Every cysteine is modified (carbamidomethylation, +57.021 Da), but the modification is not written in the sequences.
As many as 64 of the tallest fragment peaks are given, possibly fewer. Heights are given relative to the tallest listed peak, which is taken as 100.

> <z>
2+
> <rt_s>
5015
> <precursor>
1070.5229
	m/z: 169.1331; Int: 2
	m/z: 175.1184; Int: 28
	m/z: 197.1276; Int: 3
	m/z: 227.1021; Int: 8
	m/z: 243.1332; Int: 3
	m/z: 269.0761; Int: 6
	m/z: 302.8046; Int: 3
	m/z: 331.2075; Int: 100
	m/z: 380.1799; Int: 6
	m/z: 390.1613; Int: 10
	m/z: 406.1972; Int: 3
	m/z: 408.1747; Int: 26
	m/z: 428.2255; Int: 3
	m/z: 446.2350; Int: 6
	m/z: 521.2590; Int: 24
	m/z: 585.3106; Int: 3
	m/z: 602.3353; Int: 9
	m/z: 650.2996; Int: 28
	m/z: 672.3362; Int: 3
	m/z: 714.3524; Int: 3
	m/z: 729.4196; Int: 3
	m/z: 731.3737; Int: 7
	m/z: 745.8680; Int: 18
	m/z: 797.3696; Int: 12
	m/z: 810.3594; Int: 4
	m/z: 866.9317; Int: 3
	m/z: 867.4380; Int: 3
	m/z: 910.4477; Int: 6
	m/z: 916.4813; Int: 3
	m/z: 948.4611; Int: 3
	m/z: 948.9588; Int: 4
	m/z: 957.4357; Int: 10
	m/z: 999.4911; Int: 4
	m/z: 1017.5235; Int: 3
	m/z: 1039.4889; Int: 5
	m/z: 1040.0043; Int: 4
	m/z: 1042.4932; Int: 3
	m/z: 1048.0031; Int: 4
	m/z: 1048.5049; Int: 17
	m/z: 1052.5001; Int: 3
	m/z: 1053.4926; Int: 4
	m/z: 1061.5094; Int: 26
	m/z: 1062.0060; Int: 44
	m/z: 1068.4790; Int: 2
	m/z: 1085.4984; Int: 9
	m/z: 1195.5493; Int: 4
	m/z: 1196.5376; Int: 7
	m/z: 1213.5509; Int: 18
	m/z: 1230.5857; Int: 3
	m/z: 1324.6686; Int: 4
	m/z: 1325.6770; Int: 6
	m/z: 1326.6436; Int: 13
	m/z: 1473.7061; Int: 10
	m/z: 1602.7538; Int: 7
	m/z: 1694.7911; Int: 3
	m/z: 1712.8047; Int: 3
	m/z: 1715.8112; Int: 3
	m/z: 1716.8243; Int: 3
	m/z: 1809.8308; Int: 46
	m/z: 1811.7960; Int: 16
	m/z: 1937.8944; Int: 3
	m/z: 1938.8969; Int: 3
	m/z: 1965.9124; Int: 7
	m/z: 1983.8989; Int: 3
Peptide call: [Acetyl]-TTYLEFIQQNEERDGVR, confident, 99%
Modifications: acetylation on the N-terminus; Formula: C92H142N26O33; Backbone bonds with an ion: 11 of 16; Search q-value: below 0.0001; Protein match: Protein transport protein Sec23A (Sec23a, Q01405); Position in protein: 2-18; Protein's organism: Mus musculus; Observed mass: 2139.031 Da; Residues whose order the peaks leave open: T1-T2, Q8-E11, G15-V16
Annotation: 175.1184: y1 | 227.1021: b2-H2O | 243.1332: LE internal | 331.2075: y3 | 380.1799: a3 | 390.1613: b3-H2O | 406.1972: YLE internal | 408.1747: b3 | 428.2255: y4-H2O | 446.2350: y4 | 521.2590: b4 | 585.3106: y5-NH3 | 602.3353: y5 | 650.2996: b5 | 672.3362: y11^2 | 714.3524: y6-NH3 | 731.3737: y6 | 745.8680: y12^2 | 797.3696: b6 | 866.9317: y14^2 | 867.4380: y14^2 iso1 | 910.4477: b7 | 948.4611: y15^2 | 948.9588: y15^2 iso1 | 957.4357: y8-NH3 | 1061.5094: precursor-H2O^2 | 1062.0060: precursor-NH3^2 | 1085.4984: y9-NH3 | 1213.5509: y10-NH3 | 1230.5857: y10 | 1326.6436: y11-NH3 | 1473.7061: y12-NH3 | 1602.7538: y13-NH3 | 1694.7911: b13 | 1809.8308: b14 | 1965.9124: b16

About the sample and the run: Sample: Mus musculus. Conditions of this sample: strain: C57BL/6; material: jejunum enterocytes. Peptides were generated by digestion with trypsin. Ions fragmented via HCD.